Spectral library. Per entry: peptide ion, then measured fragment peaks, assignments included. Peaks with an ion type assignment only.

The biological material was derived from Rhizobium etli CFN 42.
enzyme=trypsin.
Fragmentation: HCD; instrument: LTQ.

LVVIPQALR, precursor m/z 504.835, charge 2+
• (171.150, 1.1) <int VV-CO>
• (175.120, 7.4) <y1>
• (185.166, 60.2) <a2>
• (199.145, 2.1) <int VV>
• (213.161, 55.7) <b2>
• (226.120, 1.3) <int PQ>
• (288.204, 2.2) <y2>
• (292.681, 21.3) <y5++>
• (297.157, 1.7) <int PQA>
• (312.230, 33.4) <b3>
• (349.224, 2.0) <y6++>
• (359.242, 1.2) <y3>
• (397.318, 2.2) <a4>
• (410.241, 1.6) <int IPQA>
• (425.314, 1.5) <b4>
• (567.327, 4.8) <y5-NH3>
• (584.354, 100.0) <y5>
• (697.438, 27.0) <y6>
• (796.507, 83.9) <y7>
• (895.575, 4.4) <y8>
Posterior probability: 99%

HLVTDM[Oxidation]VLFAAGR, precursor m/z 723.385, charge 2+
• (110.072, 50.2) <imm(H)>
• (120.082, 9.2) <imm(F)>
• (175.120, 24.4) <y1>
• (223.156, 65.4) <a2>
• (251.151, 100.0) <b2>
• (332.210, 33.8) <b3-H2O>
• (350.220, 20.4) <b3>
• (374.216, 6.3) <y4>
• (521.284, 9.4) <y5>
• (566.296, 8.1) <b5>
• (634.369, 9.7) <y6>
• (691.385, 26.0) <p-CH4SO++>
• (714.379, 9.7) <p-H2O++>
• (816.476, 14.1) <y8-CH4SO>
• (880.473, 8.9) <y8>
• (931.503, 11.7) <y9-CH4SO>
• (995.506, 8.6) <y9>
• (1032.552, 47.6) <y10-CH4SO>
• (1096.550, 34.9) <y10>
• (1131.620, 87.1) <y11-CH4SO>
• (1195.619, 65.5) <y11>
• (1244.708, 22.7) <y12-CH4SO>
• (1308.708, 17.6) <y12>
Posterior probability: 99%

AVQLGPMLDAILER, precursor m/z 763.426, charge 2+
• (143.119, 13.2) <a2>
• (158.093, 1.8) <y1-NH3>
• (171.114, 12.5) <b2>
• (175.120, 7.6) <y1>
• (214.156, 6.6) <int QL-CO>
• (228.135, 11.1) <int VQ>
• (242.151, 8.8) <int QL>
• (282.146, 2.1) <b3-NH3>
• (299.173, 47.1) <b3>
• (304.163, 2.6) <y2>
• (341.220, 3.0) <int VQL>
• (412.258, 4.2) <b4>
• (417.247, 4.7) <y3>
• (441.284, 2.3) <a5>
• (451.269, 1.9) <b5-H2O>
• (469.279, 4.7) <b5>
• (529.292, 5.3) <y9++>
• (530.332, 2.1) <y4>
• (601.370, 14.7) <y5>
• (669.369, 10.3) <y12-H2O++>
• (716.397, 12.7) <y6>
• (829.481, 10.6) <y7>
• (960.521, 3.7) <y8>
• (1057.576, 71.6) <y9>
• (1097.578, 1.8) <y10-NH3>
• (1114.598, 100.0) <y10>
• (1227.683, 39.5) <y11>
• (1338.717, 4.7) <y12-NH3>
• (1355.740, 3.8) <y12>
Posterior probability: 99%

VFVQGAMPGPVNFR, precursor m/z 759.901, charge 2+
• (120.081, 10.1) <imm(F)>
• (175.120, 11.1) <y1>
• (186.088, 2.6) <int QG>
• (219.150, 18.4) <a2>
• (228.135, 7.6) <int VQ>
• (247.145, 28.7) <b2>
• (257.126, 5.8) <int QGA>
• (285.156, 3.2) <int VQG>
• (346.214, 5.5) <b3>
• (356.194, 3.3) <int VQGA>
• (375.205, 5.1) <int FVQ>
• (388.168, 2.7) <int QGAM>
• (393.718, 4.7) <y7++>
• (474.274, 2.8) <b4>
• (602.334, 3.6) <b6>
• (632.355, 2.8) <y5>
• (689.375, 5.5) <y6>
• (769.403, 4.4) <y7-NH3>
• (786.429, 100.0) <y7>
• (917.470, 25.0) <y8>
• (988.507, 11.7) <y9>
• (1045.530, 50.4) <y10>
• (1156.557, 10.8) <y11-NH3>
• (1173.588, 22.2) <y11>
• (1272.658, 8.2) <y12>
Posterior probability: 99%

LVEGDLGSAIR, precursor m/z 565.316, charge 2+
• (157.134, 3.2) <int AI-CO>
• (175.120, 10.2) <y1>
• (185.129, 3.3) <int AI>
• (185.166, 62.7) <a2>
• (201.124, 3.1) <int VE-CO>
• (213.161, 25.2) <b2>
• (229.119, 3.8) <int VE>
• (284.089, 2.2) <int EGD-H2O>
• (286.141, 1.1) <int VEG>
• (288.205, 2.6) <y2>
• (302.100, 2.5) <int EGD>
• (342.204, 1.8) <b3>
• (359.240, 2.2) <y3>
• (446.275, 4.1) <y4>
• (503.296, 21.9) <y5>
• (514.255, 1.5) <b5>
• (616.380, 17.4) <y6>
• (714.374, 1.2) <y7-NH3>
• (731.407, 7.1) <y7>
• (788.429, 35.1) <y8>
• (899.460, 9.0) <y9-H2O>
• (917.472, 100.0) <y9>
• (1016.541, 8.0) <y10>
Posterior probability: 99%

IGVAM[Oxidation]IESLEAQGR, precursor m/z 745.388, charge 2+
• (171.114, 12.9) <b2>
• (175.120, 35.1) <y1>
• (228.135, 10.8) <int GVA>
• (232.141, 15.9) <y2>
• (270.182, 15.8) <b3>
• (360.199, 13.8) <y3>
• (375.172, 12.8) <int GVAM[Oxidation]>
• (424.258, 15.7) <b5-CH4SO>
• (431.239, 20.5) <y4>
• (488.254, 15.6) <b5>
• (560.280, 26.7) <y5>
• (673.364, 16.3) <y6>
• (760.399, 55.6) <y7>
• (889.441, 100.0) <y8>
• (1002.525, 73.4) <y9>
• (1085.564, 27.6) <y10-CH4SO>
• (1149.566, 25.3) <y10>
• (1156.608, 18.3) <y11-CH4SO>
• (1220.599, 21.1) <y11>
Posterior probability: 99%